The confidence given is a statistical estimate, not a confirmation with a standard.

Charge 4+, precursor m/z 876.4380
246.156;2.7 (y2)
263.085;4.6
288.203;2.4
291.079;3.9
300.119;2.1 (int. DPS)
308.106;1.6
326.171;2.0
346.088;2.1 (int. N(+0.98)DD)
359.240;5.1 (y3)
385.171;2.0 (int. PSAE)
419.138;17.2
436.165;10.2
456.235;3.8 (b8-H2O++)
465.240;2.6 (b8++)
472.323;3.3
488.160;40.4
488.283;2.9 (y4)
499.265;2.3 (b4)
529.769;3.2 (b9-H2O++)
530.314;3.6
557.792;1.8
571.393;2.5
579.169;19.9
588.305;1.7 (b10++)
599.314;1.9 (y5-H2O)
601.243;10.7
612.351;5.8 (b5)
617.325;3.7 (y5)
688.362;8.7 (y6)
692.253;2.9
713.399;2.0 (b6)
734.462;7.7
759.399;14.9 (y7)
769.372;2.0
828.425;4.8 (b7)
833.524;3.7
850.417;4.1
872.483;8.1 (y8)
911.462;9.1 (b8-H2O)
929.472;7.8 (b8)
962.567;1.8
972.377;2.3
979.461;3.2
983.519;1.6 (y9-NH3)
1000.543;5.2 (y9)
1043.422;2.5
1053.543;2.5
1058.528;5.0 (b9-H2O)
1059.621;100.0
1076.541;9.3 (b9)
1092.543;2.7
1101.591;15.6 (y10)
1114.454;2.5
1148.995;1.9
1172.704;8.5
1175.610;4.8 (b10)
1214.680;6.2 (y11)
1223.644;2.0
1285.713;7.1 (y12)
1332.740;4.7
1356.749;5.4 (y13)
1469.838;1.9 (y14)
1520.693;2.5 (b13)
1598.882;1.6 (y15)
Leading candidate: HTLFITDTFVN(+0.98)DDPSAEQ(+0.98)LAAITQLAAEEIAR
Confidence in the match: 0.50
Competing matches: HTLFITDTFVN(+0.98)DDPSAEQLAAITQLAAEEIAR via the M+1 peak (prob. 0.40)
Species: Cupriavidus necator | Measured neutral mass: 3501.723 Da

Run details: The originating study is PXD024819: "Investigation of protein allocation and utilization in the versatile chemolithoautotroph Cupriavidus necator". The biological source of the sample is Cupriavidus necator H16. The sample: strain: H16 (DSM 428); genome: GCA_000009285.2; material: whole cells; setting: chemostat steady state; medium: minimal medium, ammonium limitation (fructose carbon source); dilution rate: 0.25 per hour. The protein sample was treated with trypsin for digestion. Acquisition details: instrument Q Exactive HF, fragmentation HCD.